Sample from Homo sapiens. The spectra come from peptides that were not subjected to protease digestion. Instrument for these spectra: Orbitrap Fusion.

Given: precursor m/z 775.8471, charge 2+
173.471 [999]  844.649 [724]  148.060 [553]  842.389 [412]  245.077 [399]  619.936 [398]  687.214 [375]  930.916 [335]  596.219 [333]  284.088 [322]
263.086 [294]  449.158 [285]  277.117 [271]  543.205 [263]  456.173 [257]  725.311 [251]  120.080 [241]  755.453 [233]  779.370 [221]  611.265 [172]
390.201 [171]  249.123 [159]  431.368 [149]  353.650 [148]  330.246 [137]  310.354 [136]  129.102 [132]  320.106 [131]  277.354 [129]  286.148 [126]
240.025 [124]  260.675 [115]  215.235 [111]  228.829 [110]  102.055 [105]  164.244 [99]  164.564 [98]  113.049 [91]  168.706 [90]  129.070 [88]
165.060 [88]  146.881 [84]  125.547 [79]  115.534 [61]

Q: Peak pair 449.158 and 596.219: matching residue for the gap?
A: The step is 147.061; phenylalanine (F) has residue mass 147.068 and matches it.

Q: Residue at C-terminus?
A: Glutamate, E.

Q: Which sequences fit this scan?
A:
* SPDENSLVLFEGDE, probability 99%

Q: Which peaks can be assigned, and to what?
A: 102.055 is imm. E, 120.080 is imm. F, 148.060 is y1, 245.077 is y2-H2O, 263.086 is y2, 320.106 is y3, 390.201 is internal LFE, 449.158 is y4, 456.173 is internal PDEN, 543.205 is b5, 596.219 is y5, 725.311 is b7-H2O, 842.389 is b8

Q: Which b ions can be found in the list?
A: b5 and b8.

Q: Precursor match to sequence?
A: The m/z calculates to 775.8465, so the error is +0.8 ppm.